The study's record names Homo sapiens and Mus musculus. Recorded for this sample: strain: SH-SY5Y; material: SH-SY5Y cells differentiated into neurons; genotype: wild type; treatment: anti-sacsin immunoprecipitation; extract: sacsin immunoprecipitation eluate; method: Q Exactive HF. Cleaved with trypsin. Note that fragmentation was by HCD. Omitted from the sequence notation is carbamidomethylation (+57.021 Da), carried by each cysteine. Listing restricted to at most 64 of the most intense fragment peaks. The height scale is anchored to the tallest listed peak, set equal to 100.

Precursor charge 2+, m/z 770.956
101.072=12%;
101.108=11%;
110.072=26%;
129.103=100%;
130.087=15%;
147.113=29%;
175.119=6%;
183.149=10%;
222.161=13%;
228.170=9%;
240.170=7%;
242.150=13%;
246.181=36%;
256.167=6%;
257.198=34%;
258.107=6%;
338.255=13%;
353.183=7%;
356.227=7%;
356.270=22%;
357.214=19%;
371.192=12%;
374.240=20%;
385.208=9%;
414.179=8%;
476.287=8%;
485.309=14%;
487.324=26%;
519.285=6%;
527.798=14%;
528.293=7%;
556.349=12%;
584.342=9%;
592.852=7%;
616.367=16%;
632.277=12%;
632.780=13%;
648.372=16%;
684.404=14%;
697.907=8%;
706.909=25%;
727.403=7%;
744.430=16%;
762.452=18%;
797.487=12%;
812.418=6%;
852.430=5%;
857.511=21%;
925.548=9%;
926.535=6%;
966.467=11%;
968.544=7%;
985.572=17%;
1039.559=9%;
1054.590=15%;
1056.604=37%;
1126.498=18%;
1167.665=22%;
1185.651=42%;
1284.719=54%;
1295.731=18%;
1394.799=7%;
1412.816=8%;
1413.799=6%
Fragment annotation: 147.113 [y1], 246.181 [y2], 374.240 [y3], 487.324 [y4], 616.367 [y5], 744.430 [y6], 857.511 [y7], 985.572 [y8], 1056.604 [y9], 1185.651 [y10], 1284.719 [y11], 1412.816 [y12], 706.909 [y12++], 257.198 [b2], 356.270 [b3], 485.309 [b4], 556.349 [b5], 684.404 [b6], 797.487 [b7], 925.548 [b8], 1054.590 [b9], 527.798 [b9++], 1167.665 [b10], 584.342 [b10++], 1295.731 [b11], 648.372 [b11++], 1394.799 [b12], 697.907 [b12++], 129.103 [y1-H2O], 130.087 [y1-NH3], 228.170 [y2-H2O], 356.227 [y3-H2O], 357.214 [y3-NH3], 727.403 [y6-NH3], 968.544 [y8-NH3], 240.170 [b2-NH3], 338.255 [b3-H2O], 519.285 [b9-NH3++], 101.108 [a1], 762.452 [p-NH3++], 242.150 [int. QL], 258.107 [int. QE], 353.183 [int. LQE-H2O], 371.192 [int. LQE], 101.072 [immonium Q]
Best candidate: KKVEAQLQELQVK (99%)
PTMs: none | Formula: C68H121N19O21 | Cleavages seen: 12 of 12